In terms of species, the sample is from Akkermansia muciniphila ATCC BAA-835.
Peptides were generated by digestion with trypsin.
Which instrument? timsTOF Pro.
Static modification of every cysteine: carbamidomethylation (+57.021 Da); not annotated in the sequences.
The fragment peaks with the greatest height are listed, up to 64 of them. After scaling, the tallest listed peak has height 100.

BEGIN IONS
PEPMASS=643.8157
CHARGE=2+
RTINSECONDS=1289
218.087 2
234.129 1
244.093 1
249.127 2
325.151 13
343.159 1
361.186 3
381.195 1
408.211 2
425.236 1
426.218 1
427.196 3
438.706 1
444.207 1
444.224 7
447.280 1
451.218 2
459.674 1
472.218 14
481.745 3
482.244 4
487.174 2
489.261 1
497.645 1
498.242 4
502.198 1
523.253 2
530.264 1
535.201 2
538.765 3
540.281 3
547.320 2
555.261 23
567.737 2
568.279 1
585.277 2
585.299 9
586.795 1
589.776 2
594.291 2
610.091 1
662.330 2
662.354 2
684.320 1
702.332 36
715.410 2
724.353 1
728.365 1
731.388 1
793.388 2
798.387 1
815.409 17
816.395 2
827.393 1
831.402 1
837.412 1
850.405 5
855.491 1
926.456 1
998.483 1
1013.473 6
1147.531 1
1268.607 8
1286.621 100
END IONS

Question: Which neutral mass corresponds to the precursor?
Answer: The expression (m/z − 1.00728) × 2 evaluates to 1285.617 Da.

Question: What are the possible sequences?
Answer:
1. [-17.0265]-QVNFLFGHADR (confidence 99%)

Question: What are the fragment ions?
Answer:
1286.621  precursor
702.332  y6
555.261  y5
815.409  y7
472.218  b4
325.151  b3
585.299  b5
444.224  a4
498.242  y4
482.244  y8++ isotope
538.765  y9++
481.745  y8++
361.186  y3
408.211  y7++
926.456  b8
530.264  y9-NH3++
343.159  y6-NH3++
568.279  b5-NH3
684.320  y6-H2O
798.387  y7-NH3

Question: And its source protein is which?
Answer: Uncharacterized protein (Amuc_0353, B2UMY6), residues 168 to 178.

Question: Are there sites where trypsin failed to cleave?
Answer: The peptide contains none.